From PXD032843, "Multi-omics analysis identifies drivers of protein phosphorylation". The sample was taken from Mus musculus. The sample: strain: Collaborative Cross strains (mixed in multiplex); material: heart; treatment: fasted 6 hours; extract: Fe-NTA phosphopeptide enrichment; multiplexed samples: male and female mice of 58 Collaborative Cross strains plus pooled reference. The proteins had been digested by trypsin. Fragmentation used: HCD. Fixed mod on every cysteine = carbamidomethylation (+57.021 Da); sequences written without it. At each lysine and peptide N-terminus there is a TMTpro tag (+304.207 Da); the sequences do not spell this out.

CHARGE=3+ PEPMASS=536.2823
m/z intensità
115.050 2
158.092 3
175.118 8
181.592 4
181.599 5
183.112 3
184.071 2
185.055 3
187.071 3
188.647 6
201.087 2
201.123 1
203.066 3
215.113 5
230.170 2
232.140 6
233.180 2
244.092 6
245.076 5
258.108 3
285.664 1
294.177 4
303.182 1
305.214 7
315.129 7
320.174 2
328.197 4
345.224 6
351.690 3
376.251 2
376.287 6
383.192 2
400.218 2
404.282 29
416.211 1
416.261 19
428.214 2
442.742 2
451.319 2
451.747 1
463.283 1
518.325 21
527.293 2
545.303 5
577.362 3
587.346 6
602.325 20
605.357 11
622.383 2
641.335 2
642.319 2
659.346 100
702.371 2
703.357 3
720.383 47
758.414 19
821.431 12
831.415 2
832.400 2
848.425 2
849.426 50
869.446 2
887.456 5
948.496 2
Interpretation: VNSDEVGGEALGR
Confidence: very high
Modified residues: only the fixed ones
Elemental formula: C60[13C]7H112N18[15N]2O25
Share of listed intensity explained: 89%
Cleavages seen: 12 of 12
Measured neutral mass: 1605.825 Da
Order taken from the database: none
Explained peaks:
* 659.346 = y7
* 849.426 = b5
* 720.383 = b4
* 404.282 = b1
* 518.325 = b2
* 602.325 = y6
* 758.414 = y8
* 416.261 = y4
* 821.431 = a5
* 605.357 = b3
* 175.118 = y1
* 315.129 = internal GGEA
* 305.214 = tag ion
* 244.092 = internal GGE
* 232.140 = y2
* 345.224 = y3
* 376.287 = a1
* 587.346 = b3-H2O
* 545.303 = y5
* 887.456 = y9
* 215.113 = y2-NH3
* 245.076 = internal DE
* 328.197 = y3-NH3
* 203.066 = internal SD
* 258.108 = internal GEA
* 703.357 = b4-NH3
* 158.092 = y1-NH3
* 577.362 = a3
* 187.071 = internal GE
* 185.055 = internal SD-H2O
* 201.087 = internal EA
* 869.446 = y9-H2O
* 641.335 = y7-H2O
* 642.319 = y7-NH3
* 832.400 = b5-NH3
* 527.293 = y5-H2O
* 831.415 = b5-H2O
* 702.371 = b4-H2O
* 115.050 = internal GG
* 948.496 = b6